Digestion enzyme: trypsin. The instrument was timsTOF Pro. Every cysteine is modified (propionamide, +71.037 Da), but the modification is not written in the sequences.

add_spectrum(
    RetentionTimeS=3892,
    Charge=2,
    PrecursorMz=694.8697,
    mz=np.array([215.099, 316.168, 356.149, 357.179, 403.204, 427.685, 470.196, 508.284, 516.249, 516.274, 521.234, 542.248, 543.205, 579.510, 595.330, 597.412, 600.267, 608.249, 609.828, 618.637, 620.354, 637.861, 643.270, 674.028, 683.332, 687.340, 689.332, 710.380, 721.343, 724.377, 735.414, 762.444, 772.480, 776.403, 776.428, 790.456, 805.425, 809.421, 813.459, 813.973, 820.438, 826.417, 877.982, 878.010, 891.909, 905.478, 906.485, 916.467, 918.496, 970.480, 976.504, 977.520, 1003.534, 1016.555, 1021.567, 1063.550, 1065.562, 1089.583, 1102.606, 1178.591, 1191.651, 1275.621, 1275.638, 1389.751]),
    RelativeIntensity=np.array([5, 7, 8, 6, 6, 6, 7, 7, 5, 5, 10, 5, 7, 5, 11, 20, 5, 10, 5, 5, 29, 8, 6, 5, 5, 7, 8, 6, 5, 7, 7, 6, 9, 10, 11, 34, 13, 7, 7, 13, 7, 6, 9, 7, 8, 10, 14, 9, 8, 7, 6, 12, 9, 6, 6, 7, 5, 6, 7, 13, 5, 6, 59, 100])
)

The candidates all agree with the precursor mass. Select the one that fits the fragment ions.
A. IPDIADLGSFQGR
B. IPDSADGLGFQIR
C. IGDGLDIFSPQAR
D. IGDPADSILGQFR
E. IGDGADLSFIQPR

Final answer: B, IPDSADGLGFQIR. Matched b and y ions: 3 for A, 7 for B, 1 for C, 2 for D and 1 for E.

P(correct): 99%
Annotation: internal-ADGL at 357.179 | internal-PDSADG at 543.205 | y5 at 620.354 | y7 at 790.456 | y8 at 905.478 | y9 at 976.504 | y10 at 1063.550 | y11 at 1178.591 | y12 at 1275.638